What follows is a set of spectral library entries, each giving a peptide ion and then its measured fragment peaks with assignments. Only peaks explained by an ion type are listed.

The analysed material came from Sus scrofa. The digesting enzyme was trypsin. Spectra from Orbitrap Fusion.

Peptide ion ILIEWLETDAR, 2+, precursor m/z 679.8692
159.0921 14 imm W
175.1188 10 y_1
199.1806 100 a_2
215.1393 14 internal IE-CO
227.1753 79 b_2
243.1347 18 internal IE
246.1566 41 y_2
340.2601 10 b_3
356.2164 13 internal LIE
361.1845 8 y_3
429.2155 12 internal IEW
462.2324 17 y_4
542.2963 7 internal LIEW
573.2703 6 y_5-H2O
591.2747 59 y_5
655.3810 7 b_5
704.3594 62 y_6
890.4400 93 y_7
1001.4711 12 y_8-H2O
1019.4821 86 y_8
1132.5676 60 y_9
1245.6512 7 y_10
Confidence: 99%